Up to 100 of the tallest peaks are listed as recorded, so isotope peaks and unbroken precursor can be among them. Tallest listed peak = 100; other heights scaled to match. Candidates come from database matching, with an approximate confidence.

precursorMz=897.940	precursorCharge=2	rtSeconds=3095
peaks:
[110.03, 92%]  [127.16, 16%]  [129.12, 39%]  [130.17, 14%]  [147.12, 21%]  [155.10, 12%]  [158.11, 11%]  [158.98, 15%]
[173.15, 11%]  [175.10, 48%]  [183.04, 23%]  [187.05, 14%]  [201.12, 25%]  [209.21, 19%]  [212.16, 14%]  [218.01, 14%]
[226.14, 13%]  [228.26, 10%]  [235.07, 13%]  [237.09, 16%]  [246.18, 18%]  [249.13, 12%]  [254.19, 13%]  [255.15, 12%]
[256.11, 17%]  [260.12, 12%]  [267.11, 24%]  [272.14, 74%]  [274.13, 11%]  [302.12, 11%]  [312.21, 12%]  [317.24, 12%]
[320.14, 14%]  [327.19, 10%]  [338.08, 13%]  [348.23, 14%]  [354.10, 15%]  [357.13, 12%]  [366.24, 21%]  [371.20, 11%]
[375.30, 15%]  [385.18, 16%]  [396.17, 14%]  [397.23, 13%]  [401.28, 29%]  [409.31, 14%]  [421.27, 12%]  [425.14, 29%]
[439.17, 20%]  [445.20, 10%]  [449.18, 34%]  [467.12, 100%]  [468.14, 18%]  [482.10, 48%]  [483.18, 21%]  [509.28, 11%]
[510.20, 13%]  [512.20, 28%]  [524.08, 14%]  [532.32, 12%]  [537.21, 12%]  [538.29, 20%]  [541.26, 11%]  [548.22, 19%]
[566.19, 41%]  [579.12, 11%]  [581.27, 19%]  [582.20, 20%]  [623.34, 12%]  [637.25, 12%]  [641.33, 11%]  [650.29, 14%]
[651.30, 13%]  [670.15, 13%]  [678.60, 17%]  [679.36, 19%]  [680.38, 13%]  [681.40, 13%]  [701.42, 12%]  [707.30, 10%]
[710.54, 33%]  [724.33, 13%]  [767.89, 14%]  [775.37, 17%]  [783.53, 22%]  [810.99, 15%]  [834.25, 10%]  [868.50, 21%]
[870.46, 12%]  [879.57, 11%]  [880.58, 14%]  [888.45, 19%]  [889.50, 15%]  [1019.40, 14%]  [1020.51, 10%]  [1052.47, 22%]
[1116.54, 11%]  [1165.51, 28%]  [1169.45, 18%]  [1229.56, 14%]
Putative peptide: (ac)-SAEHVLTM(ox)LNEHEVK (99%)
Modifications: acetylation on the N-terminus and oxidation on M8
Theoretical neutral mass: 1793.8618 Da
Bond coverage: 10 of 14
Explained peaks: 147.12 is y1 +K | 246.18 is y2 +V | 375.30 is y3 +E | 512.20 is y4 +H | 641.33 is y5 +E | 868.50 is y7 +LN | 1116.54 is y9 +TM(ox) | 1229.56 is y10 +L | 201.12 is b2 +(ac)-SA | 467.12 is b4 +EH | 566.19 is b5 +V | 679.36 is b6 +L | 129.12 is y1-H2O | 183.04 is b2-H2O | 449.18 is b4-H2O | 548.22 is b5-H2O | 173.15 is a2 | 302.12 is a3 | 439.17 is a4 | 110.03 is immonium H | 468.14 is b4 isotope

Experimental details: In terms of species, the sample is from Salmonella phage SPN3US. Proteolysis: trypsin. Instrument | Orbitrap Fusion Lumos. The fragment scans are low resolution (about ±0.5 m/z).